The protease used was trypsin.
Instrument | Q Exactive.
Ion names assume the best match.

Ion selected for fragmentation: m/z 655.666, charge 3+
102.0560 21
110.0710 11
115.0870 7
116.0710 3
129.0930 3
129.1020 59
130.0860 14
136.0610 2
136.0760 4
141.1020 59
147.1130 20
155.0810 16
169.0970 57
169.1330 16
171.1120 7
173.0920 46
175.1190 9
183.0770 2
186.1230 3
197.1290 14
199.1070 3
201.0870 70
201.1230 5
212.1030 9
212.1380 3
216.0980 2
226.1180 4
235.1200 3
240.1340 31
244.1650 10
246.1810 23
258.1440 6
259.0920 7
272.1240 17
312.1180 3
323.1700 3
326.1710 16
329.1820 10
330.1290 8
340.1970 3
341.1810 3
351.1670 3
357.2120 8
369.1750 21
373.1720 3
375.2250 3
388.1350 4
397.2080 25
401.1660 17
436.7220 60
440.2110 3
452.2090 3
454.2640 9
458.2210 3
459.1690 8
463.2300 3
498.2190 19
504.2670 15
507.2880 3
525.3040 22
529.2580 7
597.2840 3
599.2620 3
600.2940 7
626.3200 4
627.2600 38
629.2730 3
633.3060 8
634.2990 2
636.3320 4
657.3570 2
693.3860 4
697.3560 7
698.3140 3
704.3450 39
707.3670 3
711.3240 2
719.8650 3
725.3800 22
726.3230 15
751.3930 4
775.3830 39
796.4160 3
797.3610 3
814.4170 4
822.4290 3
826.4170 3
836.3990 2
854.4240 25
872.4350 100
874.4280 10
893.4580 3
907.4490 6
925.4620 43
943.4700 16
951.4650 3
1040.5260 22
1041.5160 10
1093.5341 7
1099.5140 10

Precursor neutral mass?
That works out to 1963.976 Da: (m/z − 1.00728) × 3.

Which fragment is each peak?
y1+ = 147.11 | y2+ = 246.18 | y3+ = 375.23 | y4+ = 504.27 | y5+ = 633.31 | y6+ = 704.35 | y7+ = 775.38 | y8+ = 872.44 | y8++ = 436.72 | y9+ = 943.47 | y10+ = 1040.53 | b2+ = 201.09 | b3+ = 272.12 | b4+ = 401.17 | b5+ = 529.26 | b6+ = 626.32 | b7+ = 725.38 | b8+ = 854.42 | b9+ = 925.46 | b9++ = 463.23 | y1-H2O+ = 129.10 | y1-NH3+ = 130.09 | y3-H2O+ = 357.21 | b2-H2O+ = 183.08 | b7-H2O+ = 707.37 | b9-H2O+ = 907.45 | a2+ = 173.09 | a4+ = 373.17 | AP-CO internal = 141.10 | AP internal = 169.10 | PV-CO internal = 169.13 | PV internal = 197.13 | APA internal = 240.13 | EK internal = 258.14 | EE internal = 259.09 | EAE-H2O internal = 312.12 | PVE internal = 326.17 | AEK internal = 329.18 | EAE internal = 330.13 | EAPA internal = 369.18 | EEE internal = 388.14 | PVEA internal = 397.21 | EKPV internal = 454.26 | EAEK internal = 458.22 | AEEE internal = 459.17 | PAAEE internal = 498.22 | PAAEEE internal = 627.26 | immonium E = 102.06

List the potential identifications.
{"AEAEKPVEAPAPAAEEEVK": "99%"}